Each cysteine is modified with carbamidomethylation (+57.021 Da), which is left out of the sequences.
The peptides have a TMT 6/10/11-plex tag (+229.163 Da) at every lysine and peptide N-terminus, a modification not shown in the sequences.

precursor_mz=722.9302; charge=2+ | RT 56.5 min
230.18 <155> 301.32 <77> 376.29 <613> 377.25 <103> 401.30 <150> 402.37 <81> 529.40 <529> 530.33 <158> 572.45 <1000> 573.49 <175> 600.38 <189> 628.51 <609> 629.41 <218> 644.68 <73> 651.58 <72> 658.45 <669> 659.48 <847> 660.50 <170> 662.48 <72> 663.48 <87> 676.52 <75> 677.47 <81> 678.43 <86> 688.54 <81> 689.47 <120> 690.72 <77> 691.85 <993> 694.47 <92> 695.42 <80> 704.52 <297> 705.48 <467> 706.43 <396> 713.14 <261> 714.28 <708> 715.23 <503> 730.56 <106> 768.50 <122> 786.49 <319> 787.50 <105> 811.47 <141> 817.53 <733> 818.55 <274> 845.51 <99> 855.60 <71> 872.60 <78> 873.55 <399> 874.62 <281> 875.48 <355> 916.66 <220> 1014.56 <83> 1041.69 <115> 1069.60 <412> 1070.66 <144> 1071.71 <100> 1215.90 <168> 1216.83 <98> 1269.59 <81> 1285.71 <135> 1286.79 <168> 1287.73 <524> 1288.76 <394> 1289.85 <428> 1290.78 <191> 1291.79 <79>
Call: GNQVSASPVK (confidence 0.99)
Modified residues: only the fixed ones; Elemental formula: C57[13C]8H111N15[15N]2O19; Matched intensity: 52%; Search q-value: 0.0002; Species: Synechococcus elongatus; Neutral mass: 1443.846 Da
Marked peaks: {"376.29": "y1", "377.25": "y1 isotope", "401.30": "b2", "529.40": "b3", "530.33": "b3 isotope", "572.45": "y3", "573.49": "y3 isotope", "600.38": "a4", "628.51": "b4", "629.41": "b4 isotope", "659.48": "y4", "660.50": "y4 isotope", "714.28": "p-H2O²⁺", "730.56": "y5", "768.50": "b6-H2O", "786.49": "b6", "787.50": "b6 isotope", "817.53": "y6", "818.55": "y6 isotope", "845.51": "a7", "855.60": "b7-H2O", "873.55": "b7", "874.62": "b7 isotope", "916.66": "y7", "1069.60": "b9", "1070.66": "b9 isotope"}

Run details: The sample is from Synechococcus elongatus PCC 7942 = FACHB-805. Conditions of this sample: strain: PCC 7942; time: dusk; extract: insoluble pellet fraction. The proteins underwent trypsin digestion. The spectra come from Orbitrap Fusion Lumos, and fragmentation was by CID. The fragment scans are low resolution (about ±0.5 m/z).